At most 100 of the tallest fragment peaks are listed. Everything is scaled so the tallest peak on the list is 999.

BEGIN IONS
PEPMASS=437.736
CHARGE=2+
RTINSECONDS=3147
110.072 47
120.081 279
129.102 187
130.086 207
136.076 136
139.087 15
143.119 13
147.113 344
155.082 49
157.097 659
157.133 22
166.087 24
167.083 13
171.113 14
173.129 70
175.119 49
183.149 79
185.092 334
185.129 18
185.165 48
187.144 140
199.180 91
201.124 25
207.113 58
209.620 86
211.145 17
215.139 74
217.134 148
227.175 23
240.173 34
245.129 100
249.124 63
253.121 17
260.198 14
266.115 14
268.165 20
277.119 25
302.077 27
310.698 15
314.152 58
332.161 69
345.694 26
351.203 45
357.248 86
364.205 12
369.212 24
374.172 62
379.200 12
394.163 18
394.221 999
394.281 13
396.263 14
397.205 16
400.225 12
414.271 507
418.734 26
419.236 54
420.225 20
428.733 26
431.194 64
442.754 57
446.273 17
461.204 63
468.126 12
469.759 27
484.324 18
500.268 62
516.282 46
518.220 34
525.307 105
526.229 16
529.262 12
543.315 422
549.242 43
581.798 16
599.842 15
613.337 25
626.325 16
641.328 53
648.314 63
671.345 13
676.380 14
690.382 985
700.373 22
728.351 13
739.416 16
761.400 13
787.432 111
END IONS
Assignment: SPFEGPIK (prob. 0.99)
Elemental formula: C41H63N9O12
Monoisotopic mass: 873.4596 Da
Explained intensity: 77%
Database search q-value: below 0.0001
Protein: Manganese transport regulator (BSQ49_01355, A0A3Q8CWY6)
Position in protein: 185-192
Annotated peaks: 120.081 is imm F; 129.102 is y1-H2O; 130.086 is y1-NH3; 147.113 is y1; 155.082 is internal-GP; 157.097 is a2; 167.083 is b2-H2O; 183.149 is internal-PI-CO; 185.092 is b2; 211.145 is internal-PI; 217.134 is internal-PF-CO; 245.129 is internal-PF; 249.124 is internal-FE-CO; 260.198 is y2; 268.165 is internal-GPI; 277.119 is internal-FE; 314.152 is b3-H2O; 332.161 is b3; 345.694 is y6^2+; 357.248 is y3; 374.172 is internal-PFE; 394.221 is y7^2+; 396.263 is y4-H2O; 397.205 is internal-EGPI; 414.271 is y4; 428.733 is precursor-H2O^2+; 431.194 is internal-PFEG; 461.204 is b4; 518.220 is b5; 525.307 is y5-H2O; 543.315 is y5; 641.328 is internal-PFEGPI; 690.382 is y6; 787.432 is y7

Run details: The sample: organism: Liquorilactobacillus hordei; strain: TMW 1.1822; material: whole culture cells; treatment: none (single culture); time: 10 hour; medium: water kefir medium. Enzyme used for proteolysis: trypsin. MS instrument: Q Exactive HF | fragmentation: HCD.